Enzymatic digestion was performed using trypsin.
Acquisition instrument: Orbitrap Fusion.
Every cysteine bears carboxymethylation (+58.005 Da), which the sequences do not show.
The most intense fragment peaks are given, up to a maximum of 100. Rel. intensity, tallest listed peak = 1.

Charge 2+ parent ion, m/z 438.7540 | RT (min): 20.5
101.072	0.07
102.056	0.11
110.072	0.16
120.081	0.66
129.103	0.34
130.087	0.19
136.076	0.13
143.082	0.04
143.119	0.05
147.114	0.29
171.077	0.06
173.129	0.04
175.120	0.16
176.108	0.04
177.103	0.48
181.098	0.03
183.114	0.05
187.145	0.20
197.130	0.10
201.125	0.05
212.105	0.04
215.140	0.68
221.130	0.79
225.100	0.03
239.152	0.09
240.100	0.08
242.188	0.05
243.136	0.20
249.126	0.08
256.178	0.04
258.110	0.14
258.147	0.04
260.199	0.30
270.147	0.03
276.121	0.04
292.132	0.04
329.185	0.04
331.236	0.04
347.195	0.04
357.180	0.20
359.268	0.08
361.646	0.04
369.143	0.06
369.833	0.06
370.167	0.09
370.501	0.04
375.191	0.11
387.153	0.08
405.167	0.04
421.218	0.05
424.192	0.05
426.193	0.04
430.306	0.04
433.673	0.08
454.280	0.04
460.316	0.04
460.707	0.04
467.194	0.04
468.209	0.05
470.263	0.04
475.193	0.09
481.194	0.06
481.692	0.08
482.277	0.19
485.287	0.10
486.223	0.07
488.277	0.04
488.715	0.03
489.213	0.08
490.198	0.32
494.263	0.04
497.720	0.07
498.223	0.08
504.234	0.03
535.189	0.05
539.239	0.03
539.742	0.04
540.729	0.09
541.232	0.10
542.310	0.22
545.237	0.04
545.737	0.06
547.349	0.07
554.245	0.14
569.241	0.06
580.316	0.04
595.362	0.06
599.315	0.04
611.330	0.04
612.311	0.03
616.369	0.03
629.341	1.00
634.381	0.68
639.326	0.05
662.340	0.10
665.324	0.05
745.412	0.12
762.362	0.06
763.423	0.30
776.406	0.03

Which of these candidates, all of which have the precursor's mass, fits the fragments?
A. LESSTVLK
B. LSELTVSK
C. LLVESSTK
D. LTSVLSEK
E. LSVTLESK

Answer: A

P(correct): 0.99
Assigned peaks:
ion	m/z
Imm-E	102.056
y1-H2O	129.103
y1-NH3	130.087
y1	147.114
a2	215.140
y2-H2O	242.188
b2	243.136
int. SST-H2O	258.110
y2	260.199
int. SST	276.121
y3	359.268
int. SSTV	375.191
int. ESST	405.167
y4	460.316
y5	547.349
y6-H2O	616.369
y6	634.381
y7-H2O	745.412
y7	763.423